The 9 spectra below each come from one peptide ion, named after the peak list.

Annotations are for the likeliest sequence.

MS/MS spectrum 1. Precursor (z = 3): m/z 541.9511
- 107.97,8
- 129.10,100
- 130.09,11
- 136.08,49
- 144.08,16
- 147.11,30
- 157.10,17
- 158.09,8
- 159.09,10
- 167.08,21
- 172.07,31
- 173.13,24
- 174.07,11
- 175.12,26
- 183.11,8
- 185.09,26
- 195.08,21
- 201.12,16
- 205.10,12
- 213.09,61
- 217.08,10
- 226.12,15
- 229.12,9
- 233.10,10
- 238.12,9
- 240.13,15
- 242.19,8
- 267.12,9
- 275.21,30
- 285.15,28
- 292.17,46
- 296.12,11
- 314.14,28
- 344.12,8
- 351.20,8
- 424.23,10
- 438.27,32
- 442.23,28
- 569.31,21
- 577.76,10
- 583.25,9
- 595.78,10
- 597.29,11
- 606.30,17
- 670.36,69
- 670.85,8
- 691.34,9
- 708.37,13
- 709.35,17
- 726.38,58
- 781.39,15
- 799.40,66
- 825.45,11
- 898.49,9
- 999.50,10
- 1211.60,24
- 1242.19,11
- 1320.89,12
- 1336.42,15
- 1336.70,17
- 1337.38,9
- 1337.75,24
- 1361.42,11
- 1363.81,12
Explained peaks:
129.10 y1-18
670.36 y5
799.40 y6
213.09 int PD
726.38 b7
136.08 imm. Y
292.17 int YK
438.27 y3
172.07 b2
147.11 y1
275.21 y2
314.14 int PDT
442.23 int KPDT
285.15 b3
185.09 int PD-28
173.13 int TV-28
1211.60 y10
569.31 y4
709.35 b7-17
606.30 y10^2
201.12 int TV
144.08 a2
781.39 y6-18
708.37 b7-18
205.10 int TM-28
130.09 y1-17
296.12 int PDT-18
597.29 y10-18^2
825.45 b8
233.10 int TM
217.08 int DT
229.12 int VE
183.11 int TV-18
Suggested sequence: NGIKPDTVETMYKK, confident, 99%
Mass error: -1.4 ppm
Matched intensity: 71%
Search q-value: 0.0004
Order not fixed by the main ion series: N1-G2, P5-T7

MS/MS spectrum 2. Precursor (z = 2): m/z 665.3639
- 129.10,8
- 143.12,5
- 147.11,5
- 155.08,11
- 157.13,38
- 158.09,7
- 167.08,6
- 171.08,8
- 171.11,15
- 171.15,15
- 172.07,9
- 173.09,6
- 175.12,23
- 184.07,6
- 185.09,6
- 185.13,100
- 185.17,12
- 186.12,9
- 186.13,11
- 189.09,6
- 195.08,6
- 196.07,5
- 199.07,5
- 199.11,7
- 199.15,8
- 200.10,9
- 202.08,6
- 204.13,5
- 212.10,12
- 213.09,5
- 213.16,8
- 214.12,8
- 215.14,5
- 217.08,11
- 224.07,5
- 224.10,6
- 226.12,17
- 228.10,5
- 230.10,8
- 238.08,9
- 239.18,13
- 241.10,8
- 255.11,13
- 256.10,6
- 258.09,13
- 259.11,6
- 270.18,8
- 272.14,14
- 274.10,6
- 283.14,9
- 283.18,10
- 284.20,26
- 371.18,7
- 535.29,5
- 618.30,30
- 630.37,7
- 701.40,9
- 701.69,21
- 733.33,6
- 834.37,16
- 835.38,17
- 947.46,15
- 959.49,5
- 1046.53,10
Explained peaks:
185.13 b2
157.13 a2
618.30 y6
284.20 b3
175.12 y1
835.38 y8 M+1
834.37 y8
947.46 y9
272.14 y2-17
1046.53 y10
241.10 int GNS-18
270.18 int AVV
158.09 y1-17
259.11 int GNS
733.33 y7
274.10 int TDG
256.10 int TDG-18
Suggested sequence: IAVVITDGNSANR, confident, 99%
Mass error: +6.3 ppm
Matched intensity: 45%
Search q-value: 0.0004
Order not fixed by the main ion series: I1-A2, G8-N12

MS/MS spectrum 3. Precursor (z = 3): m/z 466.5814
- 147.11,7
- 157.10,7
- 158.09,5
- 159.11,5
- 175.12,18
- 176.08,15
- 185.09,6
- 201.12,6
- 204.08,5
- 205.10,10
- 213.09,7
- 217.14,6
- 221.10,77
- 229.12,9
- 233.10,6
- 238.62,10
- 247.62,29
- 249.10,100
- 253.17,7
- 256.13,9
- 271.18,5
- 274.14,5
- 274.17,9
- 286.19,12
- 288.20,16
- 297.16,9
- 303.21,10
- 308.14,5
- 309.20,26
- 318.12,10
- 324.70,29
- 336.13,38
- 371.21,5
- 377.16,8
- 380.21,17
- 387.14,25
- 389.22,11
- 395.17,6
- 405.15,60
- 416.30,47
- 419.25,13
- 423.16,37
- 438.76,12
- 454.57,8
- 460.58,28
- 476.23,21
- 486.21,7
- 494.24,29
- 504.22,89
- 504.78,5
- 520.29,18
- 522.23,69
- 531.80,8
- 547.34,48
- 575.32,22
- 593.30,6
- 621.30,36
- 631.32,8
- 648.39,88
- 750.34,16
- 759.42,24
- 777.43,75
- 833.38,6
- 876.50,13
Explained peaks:
249.10 b2
504.22 b5-18
648.39 y5
221.10 a2
777.43 y6
522.23 b5
405.15 b4-18
547.34 y4
416.30 y3
336.13 b3
423.16 b4
621.30 b6
324.70 y5^2
494.24 a5
460.58 prec-18^3
759.42 y6-18
575.32 y10^2
380.21 y6-18^2
750.34 b7
876.50 y7
438.76 y7^2
286.19 y2-17
389.22 y6^2
303.21 y2
205.10 int TM-28
318.12 b3-18
256.13 int SSV-18
274.17 y4^2
229.12 int VE
531.80 y9^2
147.11 y1
833.38 b8-18
593.30 a6
201.12 int VE-28
233.10 int TM
395.17 a4
308.14 a3
274.14 int SSV
Suggested sequence: [Gln->pyro-Glu]-QHSSVVETMLRK, confident, 99%
Mass error: +6.5 ppm
Matched intensity: 79%
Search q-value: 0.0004
Order not fixed by the main ion series: Q1-H2

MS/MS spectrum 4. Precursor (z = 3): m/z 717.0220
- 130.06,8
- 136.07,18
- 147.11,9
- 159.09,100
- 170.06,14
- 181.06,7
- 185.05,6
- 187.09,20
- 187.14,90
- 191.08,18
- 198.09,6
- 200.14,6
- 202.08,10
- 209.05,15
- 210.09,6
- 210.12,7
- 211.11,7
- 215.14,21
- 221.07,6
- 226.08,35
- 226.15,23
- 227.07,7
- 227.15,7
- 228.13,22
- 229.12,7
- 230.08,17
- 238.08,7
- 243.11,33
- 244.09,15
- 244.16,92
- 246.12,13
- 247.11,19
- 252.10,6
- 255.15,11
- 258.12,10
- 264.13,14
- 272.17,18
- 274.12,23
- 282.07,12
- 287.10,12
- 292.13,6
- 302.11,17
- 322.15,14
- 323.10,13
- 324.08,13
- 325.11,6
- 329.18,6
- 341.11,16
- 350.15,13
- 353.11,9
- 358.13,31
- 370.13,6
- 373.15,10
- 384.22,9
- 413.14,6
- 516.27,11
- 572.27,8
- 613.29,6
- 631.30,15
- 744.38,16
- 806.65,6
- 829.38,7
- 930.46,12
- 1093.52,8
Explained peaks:
159.09 imm. W
244.16 y2
187.14 a2
243.11 int NQ
358.13 int NQD
226.15 y2-18
274.12 int DW-28
228.13 int LN
215.14 b2
136.07 imm. Y
230.08 int DN
302.11 int DW
744.38 y7
631.30 y6
244.09 int QD
322.15 int YW-28
264.13 int QY-28
350.15 int YW
930.46 y8
287.10 int DNG
516.27 y5
258.12 int WA
373.15 int DWA
384.22 y4-18
147.11 y1
572.27 b5
1093.52 y9
829.38 b7
229.12 int ID
329.18 b3
292.13 int QY
613.29 y6-18
Suggested sequence: TLNQDWAVQYWIDNGTPK, confident, 99%
Mass error: +7.7 ppm
Matched intensity: 67%
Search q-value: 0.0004
Order not fixed by the main ion series: T1-L2, Q4-D5, W6-A7, V8-Q9, N14-T16

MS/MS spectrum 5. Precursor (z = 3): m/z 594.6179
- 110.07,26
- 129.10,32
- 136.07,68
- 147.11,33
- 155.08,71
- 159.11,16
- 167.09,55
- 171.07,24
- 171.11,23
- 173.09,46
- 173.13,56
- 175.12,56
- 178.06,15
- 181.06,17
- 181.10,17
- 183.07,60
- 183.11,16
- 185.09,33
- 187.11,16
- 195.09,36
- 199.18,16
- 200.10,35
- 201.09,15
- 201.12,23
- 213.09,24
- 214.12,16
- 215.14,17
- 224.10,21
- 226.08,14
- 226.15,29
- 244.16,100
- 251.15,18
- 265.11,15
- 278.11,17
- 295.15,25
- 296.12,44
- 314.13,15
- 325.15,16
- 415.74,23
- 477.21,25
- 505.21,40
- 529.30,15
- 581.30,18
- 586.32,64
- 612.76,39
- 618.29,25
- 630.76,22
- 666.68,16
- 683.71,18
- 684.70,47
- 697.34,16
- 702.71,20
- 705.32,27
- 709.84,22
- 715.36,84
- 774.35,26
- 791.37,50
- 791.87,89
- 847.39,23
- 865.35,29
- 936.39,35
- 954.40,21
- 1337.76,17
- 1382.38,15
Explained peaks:
244.16 y2
715.36 y7
586.32 y6
183.07 b2-18
173.09 a2
505.21 b6-18
200.10 int AGA
936.39 b10-18
147.11 y1
129.10 y1-18
226.15 y2-18
865.35 b9-18
705.32 b8-18
110.07 imm. H
618.29 b7-18
954.40 b10
697.34 y7-18
201.09 b2
529.30 y5
Suggested sequence: EAGAGHLSC[Carbamidomethyl]AIEGPSTPK, probable, 90%
Mass error: -5.3 ppm
Matched intensity: 37%
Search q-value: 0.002
Order not fixed by the main ion series: E1-A2, G3-A10, P14-T16

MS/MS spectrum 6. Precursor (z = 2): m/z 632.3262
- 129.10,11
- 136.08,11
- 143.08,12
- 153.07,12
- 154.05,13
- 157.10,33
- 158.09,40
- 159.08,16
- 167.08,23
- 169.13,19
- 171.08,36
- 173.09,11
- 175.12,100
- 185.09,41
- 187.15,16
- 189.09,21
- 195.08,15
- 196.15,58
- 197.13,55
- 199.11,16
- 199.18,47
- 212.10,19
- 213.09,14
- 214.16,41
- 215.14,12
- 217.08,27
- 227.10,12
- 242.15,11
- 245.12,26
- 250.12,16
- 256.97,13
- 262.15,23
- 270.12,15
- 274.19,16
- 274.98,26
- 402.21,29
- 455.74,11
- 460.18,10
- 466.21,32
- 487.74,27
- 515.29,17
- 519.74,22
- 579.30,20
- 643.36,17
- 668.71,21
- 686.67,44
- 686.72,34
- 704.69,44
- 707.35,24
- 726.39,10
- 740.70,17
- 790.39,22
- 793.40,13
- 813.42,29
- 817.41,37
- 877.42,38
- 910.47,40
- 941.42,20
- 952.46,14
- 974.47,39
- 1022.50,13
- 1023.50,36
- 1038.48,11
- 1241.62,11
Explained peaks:
175.12 y1
214.16 a2
158.09 y1-17
790.39 b8
274.19 y2
793.40 y7
1022.50 y10
242.15 b2
Suggested sequence: QIASATSMAEVR, probable, 90%
Mass error: +7.1 ppm
Matched intensity: 16%
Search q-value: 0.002
Order not fixed by the main ion series: Q1-I2, A3-A5, T6-M8, A9-E10

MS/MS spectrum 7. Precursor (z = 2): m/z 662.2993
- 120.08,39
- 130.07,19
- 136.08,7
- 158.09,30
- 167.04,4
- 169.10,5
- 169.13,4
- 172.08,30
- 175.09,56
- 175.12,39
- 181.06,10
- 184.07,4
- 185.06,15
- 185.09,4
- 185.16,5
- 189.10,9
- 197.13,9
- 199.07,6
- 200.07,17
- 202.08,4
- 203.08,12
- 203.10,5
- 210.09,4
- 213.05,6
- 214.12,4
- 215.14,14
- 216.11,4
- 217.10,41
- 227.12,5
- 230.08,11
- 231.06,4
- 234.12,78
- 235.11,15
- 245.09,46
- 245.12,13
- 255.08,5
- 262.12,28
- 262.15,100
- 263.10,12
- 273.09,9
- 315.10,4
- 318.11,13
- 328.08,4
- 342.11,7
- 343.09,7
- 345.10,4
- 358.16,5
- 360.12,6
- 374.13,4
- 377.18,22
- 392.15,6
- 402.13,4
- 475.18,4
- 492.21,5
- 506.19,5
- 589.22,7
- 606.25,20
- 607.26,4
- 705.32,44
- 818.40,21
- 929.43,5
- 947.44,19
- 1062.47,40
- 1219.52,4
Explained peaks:
262.15 y2
234.12 a2
245.09 b2-17
705.32 y6
1062.47 y9
175.12 y1
120.08 imm. F
158.09 y1-17
262.12 b2
377.18 y3
818.40 y7
606.25 y5
947.44 y8
235.11 int FD-28
245.12 y2-17
263.10 int FD
230.08 int ND
589.22 y5-17
360.12 b3-17
392.15 int FDE
929.43 y8-18
358.16 int DEI
492.21 y4
506.19 b4
345.10 int NDD
231.06 int DD
214.12 int VN
374.13 int FDE-18
475.18 y4-17
202.08 int ND-28
Suggested sequence: NFDEIVNDDSR, confident, 99%
Mass error: +7.7 ppm
Matched intensity: 64%
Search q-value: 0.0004
Order not fixed by the main ion series: N1-F2

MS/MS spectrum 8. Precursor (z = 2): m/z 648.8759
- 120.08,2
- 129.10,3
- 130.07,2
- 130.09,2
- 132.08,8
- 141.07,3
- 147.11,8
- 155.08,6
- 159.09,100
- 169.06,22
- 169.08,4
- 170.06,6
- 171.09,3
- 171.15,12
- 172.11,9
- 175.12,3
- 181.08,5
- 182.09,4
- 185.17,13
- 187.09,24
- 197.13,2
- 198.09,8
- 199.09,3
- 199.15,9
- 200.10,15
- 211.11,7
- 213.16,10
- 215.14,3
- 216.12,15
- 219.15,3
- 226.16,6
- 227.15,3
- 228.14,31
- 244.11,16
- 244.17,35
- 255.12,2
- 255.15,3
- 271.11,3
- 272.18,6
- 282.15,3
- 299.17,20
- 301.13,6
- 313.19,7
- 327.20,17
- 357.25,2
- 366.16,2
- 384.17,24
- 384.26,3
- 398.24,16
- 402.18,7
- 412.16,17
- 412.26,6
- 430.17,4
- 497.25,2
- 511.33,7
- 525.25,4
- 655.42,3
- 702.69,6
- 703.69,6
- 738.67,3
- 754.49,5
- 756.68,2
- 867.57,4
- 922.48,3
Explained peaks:
159.09 imm. W
244.17 y2
169.06 b2-18
299.17 int VQA
327.20 int VVQ
412.16 b4-18
398.24 int VVQA
147.11 y1
313.19 int QAI
402.18 a4
226.16 y2-18
412.26 int VQAI
301.13 int GGW
754.49 y7
430.17 b4
525.25 b5-18
867.57 y8
655.42 y6
129.10 y1-18
922.48 b9-18
357.25 y3
130.09 y1-17
Suggested sequence: EGGWIVVQAIPK, confident, 99%
Mass error: +10.4 ppm
Matched intensity: 50%
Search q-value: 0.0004
Order not fixed by the main ion series: E1-W4, V7-A9

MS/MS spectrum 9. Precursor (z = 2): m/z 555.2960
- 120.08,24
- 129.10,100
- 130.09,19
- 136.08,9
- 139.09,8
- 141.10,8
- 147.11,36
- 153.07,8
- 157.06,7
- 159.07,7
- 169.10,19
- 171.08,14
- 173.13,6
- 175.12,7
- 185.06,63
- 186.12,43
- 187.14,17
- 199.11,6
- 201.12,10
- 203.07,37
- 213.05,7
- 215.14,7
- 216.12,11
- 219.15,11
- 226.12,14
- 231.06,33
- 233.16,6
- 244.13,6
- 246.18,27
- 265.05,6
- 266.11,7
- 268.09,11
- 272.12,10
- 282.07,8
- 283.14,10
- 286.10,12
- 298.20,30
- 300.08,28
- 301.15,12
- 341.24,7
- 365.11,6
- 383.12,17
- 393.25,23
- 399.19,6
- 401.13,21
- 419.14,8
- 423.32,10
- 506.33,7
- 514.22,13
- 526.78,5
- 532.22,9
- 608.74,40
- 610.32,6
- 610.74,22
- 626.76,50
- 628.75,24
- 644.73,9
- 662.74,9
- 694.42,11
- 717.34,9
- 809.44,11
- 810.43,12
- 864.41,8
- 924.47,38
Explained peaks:
129.10 y1-18
186.12 b2
924.47 y8
147.11 y1
246.18 y2
120.08 imm. F
393.25 y3
130.09 y1-17
169.10 b2-17
301.15 b3
694.42 y6
809.44 y7
283.14 b3-18
717.34 b7
419.14 int DDST
864.41 b8
506.33 y4
526.78 y9^2
Suggested sequence: GKDDSTLFVK, confident, 99%
Mass error: +0.9 ppm
Matched intensity: 38%
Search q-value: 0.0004
Order not fixed by the main ion series: S5-T6

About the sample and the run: The sample comes from Mytilus galloprovincialis. Sample conditions: material: digestive gland. The peptides come from proteins digested with trypsin. Data acquired on LTQ Orbitrap Velos.